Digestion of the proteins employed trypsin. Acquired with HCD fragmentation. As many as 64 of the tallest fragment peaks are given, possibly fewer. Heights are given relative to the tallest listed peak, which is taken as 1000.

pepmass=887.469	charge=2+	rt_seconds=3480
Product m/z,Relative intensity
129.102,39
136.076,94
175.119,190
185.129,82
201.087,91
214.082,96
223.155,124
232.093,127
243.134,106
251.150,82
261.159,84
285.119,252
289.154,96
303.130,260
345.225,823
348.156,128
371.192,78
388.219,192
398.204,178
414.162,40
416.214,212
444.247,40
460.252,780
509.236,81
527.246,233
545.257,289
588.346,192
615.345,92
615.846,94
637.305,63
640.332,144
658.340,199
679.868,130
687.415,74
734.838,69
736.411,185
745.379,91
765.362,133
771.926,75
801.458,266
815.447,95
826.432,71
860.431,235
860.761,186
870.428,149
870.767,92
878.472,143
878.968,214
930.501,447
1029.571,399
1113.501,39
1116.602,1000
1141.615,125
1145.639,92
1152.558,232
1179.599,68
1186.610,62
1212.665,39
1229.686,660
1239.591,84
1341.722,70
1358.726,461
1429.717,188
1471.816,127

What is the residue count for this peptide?
Length: 17 residues.

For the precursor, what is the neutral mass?
Result 1772.923 Da; calc: (m/z − 1.00728) × 2.

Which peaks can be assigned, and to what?
175.12: y1 +R
345.23: y3 +GI
460.25: y4 +N[+0.9840]
588.35: y5 +K
687.42: y6 +V
801.46: y7 +N
930.50: y8 +E
1029.57: y9 +V
1116.60: y10 +S
1229.69: y11 +L
615.35: y11^2
1358.73: y12 +E
679.87: y12^2
1471.82: y13 +L
736.41: y13^2
771.93: y14^2 +A
815.45: y15^2 +S
232.09: b3 +SGS
303.13: b4 +A
416.21: b5 +L
545.26: b6 +E
658.34: b7 +L
745.38: b8 +S
1429.72: b14
1212.67: y11-NH3
214.08: b3-H2O
285.12: b4-H2O
398.20: b5-H2O
527.25: b6-H2O
640.33: b7-H2O
826.43: b9-H2O
388.22: a5
878.47: p-H2O^2
185.13: internal AL
243.13: internal LE
615.85: y11^2 M+1
878.97: p-H2O^2 M+1

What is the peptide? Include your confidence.
SGSALELSVENVKN[+0.9840]GIR (99%)

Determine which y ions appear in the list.
y1, y3, y4, y5, y6, y7, y8, y9, y10, y11, y12, y13, y14 and y15.

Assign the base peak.
Ion: y10. m/z: 1116.602. Corresponds to the last 10 residues (SVENVKNGIR), charge 1+.